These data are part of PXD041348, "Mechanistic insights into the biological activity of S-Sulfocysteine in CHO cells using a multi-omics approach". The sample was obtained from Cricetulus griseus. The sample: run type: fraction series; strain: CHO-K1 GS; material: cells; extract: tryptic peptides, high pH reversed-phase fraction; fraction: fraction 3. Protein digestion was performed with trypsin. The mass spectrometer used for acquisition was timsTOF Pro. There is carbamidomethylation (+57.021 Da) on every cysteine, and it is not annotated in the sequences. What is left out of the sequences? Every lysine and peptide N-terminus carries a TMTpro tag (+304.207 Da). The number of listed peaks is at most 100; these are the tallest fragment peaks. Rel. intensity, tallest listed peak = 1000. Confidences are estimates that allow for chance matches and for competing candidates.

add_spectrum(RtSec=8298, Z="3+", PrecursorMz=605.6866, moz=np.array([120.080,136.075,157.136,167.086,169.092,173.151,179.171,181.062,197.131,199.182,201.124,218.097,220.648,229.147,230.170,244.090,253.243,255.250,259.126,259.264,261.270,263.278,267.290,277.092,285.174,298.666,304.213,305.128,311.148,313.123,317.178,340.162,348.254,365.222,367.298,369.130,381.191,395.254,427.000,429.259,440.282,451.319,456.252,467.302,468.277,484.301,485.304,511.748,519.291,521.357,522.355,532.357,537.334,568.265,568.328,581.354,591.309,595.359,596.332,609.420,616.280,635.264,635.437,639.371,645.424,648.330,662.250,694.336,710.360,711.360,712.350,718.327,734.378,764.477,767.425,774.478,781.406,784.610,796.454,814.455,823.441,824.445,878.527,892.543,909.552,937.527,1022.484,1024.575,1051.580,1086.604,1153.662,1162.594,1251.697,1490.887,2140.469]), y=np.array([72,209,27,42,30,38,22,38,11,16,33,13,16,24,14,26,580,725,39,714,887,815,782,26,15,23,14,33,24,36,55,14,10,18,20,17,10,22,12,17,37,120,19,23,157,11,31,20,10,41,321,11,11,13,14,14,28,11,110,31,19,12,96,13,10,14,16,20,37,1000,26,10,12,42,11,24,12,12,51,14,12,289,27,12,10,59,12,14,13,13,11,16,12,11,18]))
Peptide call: YQDILNEIAK
Probability correct: 0.99
Runners-up: none found
Monoisotopic mass: 1814.0435 Da
Precursor error: -3.0 ppm
Bond coverage: 9 of 9
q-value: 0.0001
Measured neutral mass: 1814.038 Da
Order not shown by the fragments: none
Assignments:
ion	m/z
y1	451.319
y2	522.355
y3	635.437
y4	764.477
y5	878.527
b1	468.277
b2	596.332
b3	711.360
b4	824.445
b5	937.527
b6	1051.580
b3-NH3	694.336
b7-H2O	1162.594
a1	440.282
a4	796.454
imm(Y)	136.075